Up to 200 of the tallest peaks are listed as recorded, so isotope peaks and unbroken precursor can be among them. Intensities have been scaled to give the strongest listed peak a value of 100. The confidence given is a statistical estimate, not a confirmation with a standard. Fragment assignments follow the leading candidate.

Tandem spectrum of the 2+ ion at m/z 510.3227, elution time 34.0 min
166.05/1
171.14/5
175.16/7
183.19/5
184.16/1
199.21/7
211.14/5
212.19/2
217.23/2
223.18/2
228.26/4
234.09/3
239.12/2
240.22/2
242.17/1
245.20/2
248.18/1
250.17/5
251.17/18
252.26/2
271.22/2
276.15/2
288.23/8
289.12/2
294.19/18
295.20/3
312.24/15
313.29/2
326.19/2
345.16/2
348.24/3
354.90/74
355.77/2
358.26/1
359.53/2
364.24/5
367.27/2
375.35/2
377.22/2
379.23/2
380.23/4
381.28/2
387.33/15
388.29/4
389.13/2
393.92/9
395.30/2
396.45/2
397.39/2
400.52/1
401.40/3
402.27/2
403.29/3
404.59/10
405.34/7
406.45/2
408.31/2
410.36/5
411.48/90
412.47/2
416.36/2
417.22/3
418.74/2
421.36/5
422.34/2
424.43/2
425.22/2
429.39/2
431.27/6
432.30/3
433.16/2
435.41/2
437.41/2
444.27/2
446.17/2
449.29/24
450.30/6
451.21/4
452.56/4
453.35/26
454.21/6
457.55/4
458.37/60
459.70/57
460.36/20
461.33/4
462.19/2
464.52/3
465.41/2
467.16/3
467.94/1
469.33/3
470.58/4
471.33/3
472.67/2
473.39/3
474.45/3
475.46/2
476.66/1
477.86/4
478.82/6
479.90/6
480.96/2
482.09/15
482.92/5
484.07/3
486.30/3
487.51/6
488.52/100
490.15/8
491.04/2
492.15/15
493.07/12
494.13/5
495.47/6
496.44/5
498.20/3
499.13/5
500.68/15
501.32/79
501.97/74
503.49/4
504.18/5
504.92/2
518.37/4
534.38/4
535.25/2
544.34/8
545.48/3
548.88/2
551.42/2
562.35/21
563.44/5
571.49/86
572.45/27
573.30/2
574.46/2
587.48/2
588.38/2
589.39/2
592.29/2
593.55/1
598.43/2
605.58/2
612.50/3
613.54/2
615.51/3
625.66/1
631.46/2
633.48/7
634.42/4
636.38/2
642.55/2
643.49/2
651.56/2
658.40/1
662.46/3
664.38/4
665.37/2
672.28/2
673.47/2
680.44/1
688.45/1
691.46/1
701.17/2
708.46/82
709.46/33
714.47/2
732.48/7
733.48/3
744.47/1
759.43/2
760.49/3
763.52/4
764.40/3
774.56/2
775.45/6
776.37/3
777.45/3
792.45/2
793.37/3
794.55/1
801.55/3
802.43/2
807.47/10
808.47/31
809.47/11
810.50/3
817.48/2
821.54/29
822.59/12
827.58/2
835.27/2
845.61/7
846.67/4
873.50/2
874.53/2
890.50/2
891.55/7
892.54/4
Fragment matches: 171.14 -> a2; 175.16 -> y1; 199.21 -> b2; 288.23 -> y2; 294.19 -> b3-H2O; 312.24 -> b3; 354.90 -> y6++; 387.33 -> y3; 388.29 -> y3 13C; 411.48 -> y7++; 431.27 -> b4-H2O; 449.29 -> b4; 450.30 -> b4 13C; 458.37 -> y4; 459.70 -> y8++; 501.32 -> precursor-H2O++; 544.34 -> b5-H2O; 545.48 -> b5-H2O 13C; 562.35 -> b5; 563.44 -> b5 13C; 571.49 -> y5; 572.45 -> y5 13C; 633.48 -> b6; 708.46 -> y6; 709.46 -> y6 13C; 732.48 -> b7; 733.48 -> b7 13C; 821.54 -> y7; 822.59 -> y7 13C; 827.58 -> b8-H2O; 845.61 -> b8; 846.67 -> b8 13C
Best hit: TPLHLAVLR
Est. probability: 99%
Next best: none close
Modified residues: none | Mass error: +2.1 ppm | Explained intensity: 51% | Cleavages seen: 8 of 8

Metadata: Sample conditions: run type: standard; material: synthetic tryptic peptide pool. Data were collected with CID fragmentation on Orbitrap Fusion ETD. Fragment tolerance: 0.5 m/z. No biological sample was used; the peptides were synthesised.